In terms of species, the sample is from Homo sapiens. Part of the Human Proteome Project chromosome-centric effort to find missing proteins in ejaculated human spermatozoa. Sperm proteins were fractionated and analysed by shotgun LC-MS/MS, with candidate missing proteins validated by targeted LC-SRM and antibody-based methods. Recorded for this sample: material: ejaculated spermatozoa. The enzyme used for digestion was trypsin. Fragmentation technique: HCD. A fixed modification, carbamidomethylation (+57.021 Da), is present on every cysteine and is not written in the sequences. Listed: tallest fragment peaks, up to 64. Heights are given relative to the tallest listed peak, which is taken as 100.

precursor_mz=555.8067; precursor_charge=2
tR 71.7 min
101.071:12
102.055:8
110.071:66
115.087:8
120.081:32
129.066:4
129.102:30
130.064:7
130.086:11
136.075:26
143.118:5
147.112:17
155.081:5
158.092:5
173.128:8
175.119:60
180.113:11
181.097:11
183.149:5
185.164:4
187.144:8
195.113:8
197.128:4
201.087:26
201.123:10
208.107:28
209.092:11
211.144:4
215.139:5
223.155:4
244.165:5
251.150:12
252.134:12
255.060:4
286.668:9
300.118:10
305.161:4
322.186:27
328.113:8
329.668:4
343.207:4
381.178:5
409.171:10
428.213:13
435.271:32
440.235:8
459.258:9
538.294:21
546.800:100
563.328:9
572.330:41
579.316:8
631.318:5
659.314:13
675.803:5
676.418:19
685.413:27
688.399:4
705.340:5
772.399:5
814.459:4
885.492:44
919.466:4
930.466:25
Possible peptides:
1) QPAELHLFR - very strong, 99%
Elemental formula: C51H79N15O13 | Precursor error: +0.6 ppm | Bonds covered: 7 of 8 | Protein: 85/88 kDa calcium-independent phospholipase A2 (PLA2G6, O60733) | Position in protein: 592-600 | Organism: Homo sapiens | Residues the ladder does not order: Q1-P2
Fragment assignments: y1+ at 175.119, y2+ at 322.186, y3+ at 435.271, y4+ at 572.330, y4++ at 286.668, y5+ at 685.413, y5++ at 343.207, y6+ at 814.459, y7+ at 885.492, y1-NH3+ at 158.092, y2-NH3+ at 305.161, b2-H2O+ at 208.107, b2-NH3+ at 209.092, b4-NH3+ at 409.171, b6-NH3+ at 659.314, b6-H2O++ at 329.668, b7-NH3+ at 772.399, b8-NH3+ at 919.466, a1+ at 101.071, parent-H2O++ at 546.800, internal-AE at 201.087, internal-LH-CO at 223.155, internal-LH at 251.150, E immonium at 102.055, H immonium at 110.071, F immonium at 120.081